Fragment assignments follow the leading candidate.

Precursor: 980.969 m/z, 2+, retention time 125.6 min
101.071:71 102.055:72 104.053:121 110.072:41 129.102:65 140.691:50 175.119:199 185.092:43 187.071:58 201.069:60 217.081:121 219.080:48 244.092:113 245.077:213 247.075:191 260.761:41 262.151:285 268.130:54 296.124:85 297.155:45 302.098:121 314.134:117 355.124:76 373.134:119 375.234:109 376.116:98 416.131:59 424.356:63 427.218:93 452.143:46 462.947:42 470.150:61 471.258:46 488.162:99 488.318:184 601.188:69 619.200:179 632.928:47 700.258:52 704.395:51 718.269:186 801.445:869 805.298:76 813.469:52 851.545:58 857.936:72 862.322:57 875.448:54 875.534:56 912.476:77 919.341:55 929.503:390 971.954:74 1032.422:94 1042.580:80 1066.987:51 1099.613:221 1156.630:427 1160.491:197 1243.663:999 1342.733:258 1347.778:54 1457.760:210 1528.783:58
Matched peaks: immonium Q 101.071; immonium E 102.055; immonium M 104.053; y1 175.119; int PS 185.092; int EG 187.071; int SE 217.081; a2 219.080; int GAD 244.092; int DE 245.077; b2 247.075; y2 262.151; int PSE-H2O 296.124; int DEG 302.098; int PSE 314.134; int DEGA 373.134; y3 375.234; b3 376.116; int PSEL 427.218; y4 488.318; b6-H2O 601.188; b6 619.200; b7-H2O 700.258; y6 704.395; b7 718.269; y7 801.445; b8 805.298; y17(2+) 857.936; b9 862.322; y8-NH3 912.476; b10 919.341; y8 929.503; p-H2O(2+) 971.954; b11 1032.422; y9 1042.580; y10 1099.613; y11 1156.630; b12 1160.491; y12 1243.663; y13 1342.733; y14 1457.760; y15 1528.783
Suggested sequence: MDEGADVSGGIQPSELISR, 0.99
PTMs: none
Monoisotopic mass: 1959.9208 Da
Bond coverage: 16 of 18

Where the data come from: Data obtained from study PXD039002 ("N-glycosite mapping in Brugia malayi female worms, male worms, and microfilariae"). Source organism: Brugia malayi. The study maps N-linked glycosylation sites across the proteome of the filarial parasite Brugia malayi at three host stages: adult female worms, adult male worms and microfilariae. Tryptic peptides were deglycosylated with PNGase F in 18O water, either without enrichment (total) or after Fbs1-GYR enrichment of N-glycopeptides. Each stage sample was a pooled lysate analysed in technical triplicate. Sample details: material: whole worms; time: adult male; treatment: PNGase F deglycosylation in 18O water; extract: total tryptic peptides (no enrichment). The protease here was trypsin. The measurements were made on Q Exactive.